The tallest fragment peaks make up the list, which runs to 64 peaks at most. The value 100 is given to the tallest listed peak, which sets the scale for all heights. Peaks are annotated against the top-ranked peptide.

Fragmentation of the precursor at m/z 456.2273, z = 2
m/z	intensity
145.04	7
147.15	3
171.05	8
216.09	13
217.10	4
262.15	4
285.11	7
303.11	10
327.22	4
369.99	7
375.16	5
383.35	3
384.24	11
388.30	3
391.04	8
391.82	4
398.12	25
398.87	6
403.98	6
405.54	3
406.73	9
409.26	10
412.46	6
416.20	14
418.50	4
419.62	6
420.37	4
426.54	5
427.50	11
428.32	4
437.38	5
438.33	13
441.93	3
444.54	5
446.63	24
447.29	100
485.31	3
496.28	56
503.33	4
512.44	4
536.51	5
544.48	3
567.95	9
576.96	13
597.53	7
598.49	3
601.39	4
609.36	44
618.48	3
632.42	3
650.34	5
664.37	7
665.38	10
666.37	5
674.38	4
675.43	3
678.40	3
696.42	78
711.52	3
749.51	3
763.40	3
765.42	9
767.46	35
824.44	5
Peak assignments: 147.15 is y1 +K; 262.15 is y2 +D; 409.26 is y3 +F; 496.28 is y4 +S; 609.36 is y5 +L; 696.42 is y6 +S; 767.46 is y7 +A; 384.24 is y7^2+; 824.44 is y8 +G; 145.04 is b2 +SG; 216.09 is b3 +A; 303.11 is b4 +S; 416.20 is b5 +L; 503.33 is b6 +S; 650.34 is b7 +F; 765.42 is b8 +D; 678.40 is y6-H2O; 749.51 is y7-H2O; 285.11 is b4-H2O; 485.31 is b6-H2O; 632.42 is b7-H2O; 388.30 is a5; 447.29 is p-H2O^2+
ID: SGASLSFDK (very high, 99%)
Precursor error: +0.5 ppm
Matched intensity: 62%
Protein match: Multidrug efflux pump subunit AcrA (Membrane-fusion protein) (SAMN02745229_00488, A0A1M5T5S8)
Residues: 257-265

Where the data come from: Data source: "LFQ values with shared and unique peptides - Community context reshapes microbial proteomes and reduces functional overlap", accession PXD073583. The sample: medium: YCFA medium. Proteins were digested with trypsin. The fragmentation method was CID. Fragment masses are of low resolution, good to about 0.5 m/z.